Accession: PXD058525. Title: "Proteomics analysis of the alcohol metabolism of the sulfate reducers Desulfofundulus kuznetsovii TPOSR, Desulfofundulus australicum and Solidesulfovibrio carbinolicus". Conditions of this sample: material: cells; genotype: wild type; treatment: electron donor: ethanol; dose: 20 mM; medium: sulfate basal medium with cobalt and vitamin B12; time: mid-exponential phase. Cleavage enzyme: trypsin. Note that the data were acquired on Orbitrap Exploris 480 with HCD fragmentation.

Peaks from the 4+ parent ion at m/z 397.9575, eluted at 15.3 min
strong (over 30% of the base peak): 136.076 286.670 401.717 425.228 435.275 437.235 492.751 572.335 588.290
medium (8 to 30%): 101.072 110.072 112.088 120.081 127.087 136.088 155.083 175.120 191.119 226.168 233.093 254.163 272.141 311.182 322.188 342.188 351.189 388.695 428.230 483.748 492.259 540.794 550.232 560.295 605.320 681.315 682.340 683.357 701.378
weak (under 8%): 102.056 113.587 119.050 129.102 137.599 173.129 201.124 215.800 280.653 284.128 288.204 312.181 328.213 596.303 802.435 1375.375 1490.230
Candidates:
1. RPGNYQATEHLFR (99%)
PTMs: none; Molecular formula: C70H105N23O20; Theoretical neutral mass: 1587.7906 Da; Explained intensity: 75%; Cleavages seen: 11 of 12; Protein: MBL fold metallo-hydrolase (C3Y92_04225, A0A4P6HKR1)
Explained peaks: {"175.12": "y1", "322.19": "y2", "435.28": "y3", "572.34": "y4", "286.67": "y4^2", "701.38": "y5", "351.19": "y5^2", "401.72": "y6^2", "437.24": "y7^2", "254.16": "b2", "311.18": "b3", "425.23": "b4", "588.29": "b5", "342.19": "y5-H2O^2", "428.23": "y7-H2O^2", "492.26": "y8-H2O^2", "492.75": "y8-NH3^2", "226.17": "a2", "560.30": "a5", "127.09": "internal-PG-CO", "155.08": "internal-PG", "101.07": "imm Q", "102.06": "imm E", "110.07": "imm H", "112.09": "imm R-NH3", "120.08": "imm F", "136.08": "imm Y"}